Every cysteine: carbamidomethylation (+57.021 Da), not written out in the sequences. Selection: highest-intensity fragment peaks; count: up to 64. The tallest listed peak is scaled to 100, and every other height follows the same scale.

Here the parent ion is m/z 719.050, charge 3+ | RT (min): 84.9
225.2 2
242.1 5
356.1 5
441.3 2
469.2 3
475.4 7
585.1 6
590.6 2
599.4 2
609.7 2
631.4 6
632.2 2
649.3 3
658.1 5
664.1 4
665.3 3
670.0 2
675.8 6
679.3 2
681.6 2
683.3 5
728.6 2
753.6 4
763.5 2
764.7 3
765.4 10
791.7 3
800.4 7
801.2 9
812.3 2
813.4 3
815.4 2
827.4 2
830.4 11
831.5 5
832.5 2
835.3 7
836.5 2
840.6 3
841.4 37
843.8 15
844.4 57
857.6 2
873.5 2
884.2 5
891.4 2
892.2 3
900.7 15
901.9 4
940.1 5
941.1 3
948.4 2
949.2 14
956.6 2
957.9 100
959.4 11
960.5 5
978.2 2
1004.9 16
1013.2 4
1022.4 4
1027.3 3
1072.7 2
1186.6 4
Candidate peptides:
#1 LQNLSATLKNIEQARPTEE, probability 99%
Theoretical neutral mass: 2154.1281 Da; Intensity explained: 57%; Protein match: ATP synthase subunit d, mitochondrial (atp7, O94390); Protein positions: 116-134; Taxon: Schizosaccharomyces pombe; Order not shown by the fragments: L1-Q2, N10-I11, Q13-A14, R15-T17
Annotated peaks:
- y(17)^2, 957.9
- b(8) or b(15)^2, 841.4
- b(18)^2, 1004.9
- y(16)^2, 900.7
- y(15)^2, 843.8
- y(7), 830.4
- y(8), 959.4
- y(13)^2, 765.4
- y(14)^2, 800.4
- y(5), 631.4
- y(11)^2, 658.1
- b(3), 356.1
- b(2), 242.1
- y(8) M+1, 960.5
- b(17)^2, 940.1
- y(7) M+1, 831.5
- y(10), 1186.6
- b(4), 469.2
- b(7), 728.6
- y(5) M+1, 632.2

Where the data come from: Sample origin: Schizosaccharomyces pombe OY26. Sample details: strain: oy26; material: whole cell lysate; extract: in-gel digest with GluC. Protein digestion was performed with Glu-C. Data were collected with CID fragmentation on LTQ Orbitrap Elite. The fragment scans are low resolution (about ±0.5 m/z).